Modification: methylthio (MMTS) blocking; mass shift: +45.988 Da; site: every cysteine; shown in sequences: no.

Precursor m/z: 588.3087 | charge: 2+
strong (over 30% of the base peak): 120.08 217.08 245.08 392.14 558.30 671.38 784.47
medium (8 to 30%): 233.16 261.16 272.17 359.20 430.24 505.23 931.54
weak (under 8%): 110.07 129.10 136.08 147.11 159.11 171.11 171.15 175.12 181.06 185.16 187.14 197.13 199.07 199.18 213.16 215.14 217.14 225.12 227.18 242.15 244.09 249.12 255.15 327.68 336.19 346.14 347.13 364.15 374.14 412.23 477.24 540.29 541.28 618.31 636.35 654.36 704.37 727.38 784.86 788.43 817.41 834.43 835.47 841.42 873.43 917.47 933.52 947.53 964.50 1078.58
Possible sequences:
#1 DEFLIQASPR: 99%
Error: +3.9 ppm
Share of listed intensity explained: 88%
Cleavages seen: 8 of 9
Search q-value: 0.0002
Observed mass: 1174.603 Da
Stretches of unproven order: D1-E2
Annotation: y1 +R (175.12), y2 +P (272.17), y3 +S (359.20), y4 +A (430.24), y5 +Q (558.30), y6 +I (671.38), y6++ (336.19), y7 +L (784.47), y8 +F (931.54), b2 +DE (245.08), b3 +F (392.14), b4 +L (505.23), b5 +I (618.31), b7 +QA (817.41), y2-NH3 (255.15), y4-H2O (412.23), y5-H2O (540.29), y5-NH3 (541.28), y6-NH3 (654.36), y6-NH3++ (327.68), b3-H2O (374.14), a2 (217.08), a3 (364.15), a4 (477.24), LI-CO internal (199.18), LI internal (227.18), FL-CO internal (233.16), IQ internal (242.15), FL internal (261.16), immonium F (120.08)

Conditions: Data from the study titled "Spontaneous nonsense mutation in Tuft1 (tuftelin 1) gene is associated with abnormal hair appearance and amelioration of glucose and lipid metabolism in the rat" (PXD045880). The specimen is from Rattus norvegicus. Experimental condition: strain: BXH6 recombinant inbred; material: liver; genotype: Tuft1 nonsense mutant. Proteolytic enzyme: trypsin. Which instrument and fragmentation? Orbitrap Exploris 480 and HCD.